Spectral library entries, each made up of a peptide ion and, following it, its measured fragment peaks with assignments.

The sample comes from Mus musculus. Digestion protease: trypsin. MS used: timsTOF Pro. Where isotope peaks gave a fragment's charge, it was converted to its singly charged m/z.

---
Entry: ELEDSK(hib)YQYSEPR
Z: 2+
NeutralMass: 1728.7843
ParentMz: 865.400
msms:
  - [215.139, 12, "a2"]
  - [338.181, 13]
  - [354.164, 15, "b3-H2O"]
  - [460.127, 18]
  - [488.247, 46, "y4"]
  - [574.235, 13, "b5"]
  - [651.308, 56, "y5"]
  - [752.347, 24]
  - [771.364, 12]
  - [788.364, 17, "b6"]
  - [789.375, 37]
  - [870.445, 12]
  - [933.423, 18, "b7-H2O"]
  - [942.433, 67, "y7"]
  - [951.433, 20, "b7"]
  - [1037.442, 10]
  - [1079.489, 29, "b8"]
  - [1138.575, 13]
  - [1156.562, 19, "y8"]
  - [1157.584, 11]
  - [1241.536, 14]
  - [1243.569, 12]
  - [1358.625, 15, "y10"]
  - [1488.666, 24]
  - [1558.749, 41]
  - [1710.711, 47]
  - [1712.771, 84]
  - [1729.785, 999, "precursor"]
Estimated confidence: probable

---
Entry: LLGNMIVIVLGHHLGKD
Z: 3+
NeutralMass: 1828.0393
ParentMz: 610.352
msms:
  - [399.245, 12]
  - [493.243, 12]
  - [529.279, 16, "b5"]
  - [532.584, 12]
  - [604.681, 44, "precursor-NH3+++"]
  - [763.386, 12, "y7"]
  - [773.438, 13, "y14++"]
  - [849.966, 19, "y16-NH3++"]
  - [975.529, 29, "y9"]
  - [1088.616, 28, "y10"]
  - [1189.680, 24]
  - [1300.766, 66, "y12"]
  - [1431.808, 43, "y13"]
  - [1470.846, 38]
  - [1585.861, 21, "y15-NH3"]
  - [1602.876, 750, "y15"]
  - [1715.955, 220, "y16"]
  - [1813.019, 47]
  - [1829.042, 999, "precursor"]
Estimated confidence: secure